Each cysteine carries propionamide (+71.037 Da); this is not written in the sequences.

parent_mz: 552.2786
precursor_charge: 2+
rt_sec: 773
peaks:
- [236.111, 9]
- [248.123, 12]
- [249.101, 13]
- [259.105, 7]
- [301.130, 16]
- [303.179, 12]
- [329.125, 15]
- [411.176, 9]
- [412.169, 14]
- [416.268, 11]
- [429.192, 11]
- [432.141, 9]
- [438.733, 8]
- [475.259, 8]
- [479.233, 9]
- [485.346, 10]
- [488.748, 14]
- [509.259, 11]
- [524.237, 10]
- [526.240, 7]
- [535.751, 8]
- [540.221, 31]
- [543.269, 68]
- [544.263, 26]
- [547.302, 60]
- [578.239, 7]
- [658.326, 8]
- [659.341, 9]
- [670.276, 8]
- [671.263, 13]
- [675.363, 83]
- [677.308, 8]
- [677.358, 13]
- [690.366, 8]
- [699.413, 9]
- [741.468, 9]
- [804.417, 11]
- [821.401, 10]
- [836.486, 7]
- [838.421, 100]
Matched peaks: 303.179 is y2 +QR, 416.268 is y3 +I, 547.302 is y4 +M, 675.363 is y5 +Q, 838.421 is y6 +Y, 429.192 is b3 +QHY, 658.326 is y5-NH3, 821.401 is y6-NH3, 249.101 is b2-NH3, 411.176 is b3-H2O, 412.169 is b3-NH3, 540.221 is b4-NH3, 670.276 is b5-H2O, 671.263 is b5-NH3, 543.269 is parent-H2O²⁺, 301.130 is int. HY
Assignment: QHYQMIQR [0.99]
Molecular formula: C47H74N16O13S | Monoisotopic mass: 1102.5342 Da | Precursor error: +7.6 ppm | Bond coverage: 5 of 7 | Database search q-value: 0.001 | Species: Homo sapiens

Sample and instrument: The specimen is from Homo sapiens. Cortex homogenised, sarkosyl-insoluble fraction isolated by ultracentrifugation, FASP trypsin digestion with acrylamide alkylation, C18 desalting; nanoElute C18 90 min gradient on timsTOF Pro in DDA-PASEF mode. Recorded for this sample: material: cerebral cortex; clinical group: chronic traumatic encephalopathy; extract: sarkosyl-insoluble fraction. Proteolytic enzyme: trypsin. The peptides were measured on timsTOF Pro.